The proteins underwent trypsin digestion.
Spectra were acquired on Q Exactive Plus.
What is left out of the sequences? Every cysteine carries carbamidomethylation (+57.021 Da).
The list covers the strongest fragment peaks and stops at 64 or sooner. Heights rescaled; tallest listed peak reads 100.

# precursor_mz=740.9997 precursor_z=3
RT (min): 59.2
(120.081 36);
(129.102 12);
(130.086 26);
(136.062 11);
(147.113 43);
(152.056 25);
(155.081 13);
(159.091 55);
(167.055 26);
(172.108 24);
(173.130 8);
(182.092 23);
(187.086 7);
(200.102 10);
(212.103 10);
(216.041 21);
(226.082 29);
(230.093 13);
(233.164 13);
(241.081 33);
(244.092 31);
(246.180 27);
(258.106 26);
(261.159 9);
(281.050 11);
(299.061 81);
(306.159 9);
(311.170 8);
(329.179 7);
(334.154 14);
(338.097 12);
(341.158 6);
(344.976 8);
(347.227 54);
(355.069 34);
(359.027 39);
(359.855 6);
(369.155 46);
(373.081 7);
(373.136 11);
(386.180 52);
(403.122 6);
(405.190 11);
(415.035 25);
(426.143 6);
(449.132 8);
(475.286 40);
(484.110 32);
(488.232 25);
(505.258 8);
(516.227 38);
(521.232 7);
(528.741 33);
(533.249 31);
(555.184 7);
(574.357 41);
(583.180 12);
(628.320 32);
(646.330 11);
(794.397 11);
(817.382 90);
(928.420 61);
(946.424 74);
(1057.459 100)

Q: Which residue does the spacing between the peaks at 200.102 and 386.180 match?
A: The spacing comes out at 186.078. That corresponds to tryptophan (W), residue mass 186.079.

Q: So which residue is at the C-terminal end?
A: Lysine (K)

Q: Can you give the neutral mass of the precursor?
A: The m/z less the proton mass (1.00728), all multiplied by 3, is 2219.977 Da.

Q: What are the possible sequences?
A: QAWFIENEEQEY(ph)VQTVK (confident)

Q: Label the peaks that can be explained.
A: 120.081 is F immonium, 129.102 is y1-H2O, 130.086 is y1-NH3, 147.113 is y1, 159.091 is W immonium, 172.108 is a2, 182.092 is b2-H2O, 200.102 is b2, 216.041 is Y(ph) immonium, 226.082 is EN-H2O internal, 233.164 is FI-CO internal, 244.092 is EN internal, 246.180 is y2, 258.106 is EQ internal, 261.159 is FI internal, 306.159 is WF-CO internal, 311.170 is VQT-H2O internal, 329.179 is VQT internal, 334.154 is WF internal, 347.227 is y3, 369.155 is b3-NH3, 373.136 is ENE internal, 386.180 is b3, 405.190 is AWF internal, 475.286 is y4, 516.227 is b4-NH3, 528.741 is y8-H2O++, 533.249 is b4, 574.357 is y5, 628.320 is b5-H2O, 646.330 is b5, 817.382 is y6, 928.420 is y7-H2O, 946.424 is y7, 1057.459 is y8-NH3

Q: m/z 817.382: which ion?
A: mz=817.382; ion=y6; description=the last 6 residues (YVQTVK), charge 1+

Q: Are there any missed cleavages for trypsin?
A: No site was missed.